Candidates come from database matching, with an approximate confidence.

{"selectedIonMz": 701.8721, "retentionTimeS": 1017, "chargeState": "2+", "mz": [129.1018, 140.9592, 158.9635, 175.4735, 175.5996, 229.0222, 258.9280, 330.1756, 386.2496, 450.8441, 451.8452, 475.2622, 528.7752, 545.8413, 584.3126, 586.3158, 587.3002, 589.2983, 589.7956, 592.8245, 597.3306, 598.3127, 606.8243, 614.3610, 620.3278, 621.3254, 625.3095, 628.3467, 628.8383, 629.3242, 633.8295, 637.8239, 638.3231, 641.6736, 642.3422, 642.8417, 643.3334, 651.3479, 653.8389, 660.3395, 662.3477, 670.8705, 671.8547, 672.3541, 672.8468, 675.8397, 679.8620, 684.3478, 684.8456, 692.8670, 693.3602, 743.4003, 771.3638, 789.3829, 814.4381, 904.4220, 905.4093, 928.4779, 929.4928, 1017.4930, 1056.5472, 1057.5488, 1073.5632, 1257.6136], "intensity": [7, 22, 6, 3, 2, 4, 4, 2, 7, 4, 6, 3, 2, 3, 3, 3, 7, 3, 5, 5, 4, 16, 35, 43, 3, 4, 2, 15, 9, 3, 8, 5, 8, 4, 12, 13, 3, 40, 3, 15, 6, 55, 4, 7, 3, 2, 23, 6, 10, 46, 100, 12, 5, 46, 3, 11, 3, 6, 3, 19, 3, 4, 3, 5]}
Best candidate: KTRIDEANQRAT (confidence 99%)
Theoretical neutral mass: 1401.7324 Da; Mass error: -2.0 ppm; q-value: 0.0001; From protein: Synaptosomal-associated protein 25 (SNAP25, P60880); Taxon: Homo sapiens; Neutral mass: 1401.730 Da; Stretches of unproven order: I4-D5
Peak annotations: 330.18 [y3-NH3]; 386.25 [b3]; 475.26 [y4]; 528.78 [b9 2+]; 587.30 [y10 2+]; 589.30 [y5]; 597.33 [b5-NH3]; 598.31 [b10-NH3 2+]; 606.82 [b10 2+]; 614.36 [b5]; 633.83 [b11-NH3 2+]; 637.82 [y11 2+]; 638.32 [y11 2+ isotope]; 642.34 [b11 2+]; 642.84 [b11 2+ isotope]; 660.34 [y6]; 692.87 [precursor-H2O 2+]; 693.36 [precursor-NH3 2+]; 743.40 [b6]; 789.38 [y7]; 814.44 [b7]; 928.48 [b8]; 1017.49 [y9]; 1056.55 [b9]; 1257.61 [y11-NH3]

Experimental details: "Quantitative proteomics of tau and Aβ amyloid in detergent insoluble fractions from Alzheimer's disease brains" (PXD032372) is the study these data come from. The sample was sourced from Homo sapiens. Conditions of this sample: material: frontal cortex; clinical group: Alzheimer's disease. The protease used was Lys-N. Acquisition: HCD on Orbitrap Eclipse.